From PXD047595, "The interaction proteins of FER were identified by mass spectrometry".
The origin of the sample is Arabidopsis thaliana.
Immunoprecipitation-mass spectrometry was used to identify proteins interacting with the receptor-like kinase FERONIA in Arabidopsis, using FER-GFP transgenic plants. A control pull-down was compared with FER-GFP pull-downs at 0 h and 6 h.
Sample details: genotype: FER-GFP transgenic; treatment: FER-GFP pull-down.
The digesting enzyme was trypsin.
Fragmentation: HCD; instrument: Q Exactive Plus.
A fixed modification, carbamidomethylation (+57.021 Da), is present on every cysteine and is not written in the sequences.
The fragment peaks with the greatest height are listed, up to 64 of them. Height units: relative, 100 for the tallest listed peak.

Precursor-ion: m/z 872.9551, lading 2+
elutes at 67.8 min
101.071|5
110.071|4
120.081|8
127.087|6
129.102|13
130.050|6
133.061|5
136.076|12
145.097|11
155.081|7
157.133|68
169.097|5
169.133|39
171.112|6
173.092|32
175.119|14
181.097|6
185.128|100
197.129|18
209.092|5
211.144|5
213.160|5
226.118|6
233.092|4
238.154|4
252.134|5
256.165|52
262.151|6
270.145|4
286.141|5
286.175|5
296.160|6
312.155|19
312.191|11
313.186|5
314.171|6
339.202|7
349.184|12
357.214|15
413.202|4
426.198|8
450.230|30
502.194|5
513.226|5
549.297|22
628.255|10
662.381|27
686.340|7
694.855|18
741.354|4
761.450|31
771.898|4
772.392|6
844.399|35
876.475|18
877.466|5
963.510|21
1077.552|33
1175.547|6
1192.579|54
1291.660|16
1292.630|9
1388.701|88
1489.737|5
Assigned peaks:
  175.119 y1
  262.151 y2
  349.184 y3
  450.230 y4
  549.297 y5
  662.381 y6
  761.450 y7
  876.475 y8
  963.510 y9
  1077.552 y10
  1192.579 y11
  1388.701 y13
  694.855 y13^2
  1489.737 y14
  185.128 b2
  256.165 b3
  357.214 b4
  1175.547 y11-NH3
  686.340 y13-NH3^2
  771.898 y15-H2O^2
  238.154 b3-H2O
  339.202 b4-H2O
  157.133 a2
  145.097 int(AT-CO)
  155.081 int(AT-H2O)
  169.133 int(PV-CO)
  173.092 int(AT)
  197.129 int(PV)
  213.160 int(VI)
  252.134 int(ATP-H2O)
  270.145 int(ATP)
  286.175 int(IAT)
  312.155 int(PVD)
  413.202 int(TPVD)
  426.198 int(PVDN)
  628.255 int(PVDNSD)
Interpretation: AIATPVDNSDVIVTSSR
Confidence in the match: almost certain, 99%
PTMs: none
Calculated monoisotopic mass: 1743.9003 Da
Precursor mass error: -2.7 ppm
Explained intensity: 79%
Bonds covered: 14 of 16
From protein: Small ribosomal subunit protein RACK1y (RACK1B, Q9C4Z6)
Protein's organism: Arabidopsis thaliana
Order taken from the database: A1-I2, P5-V6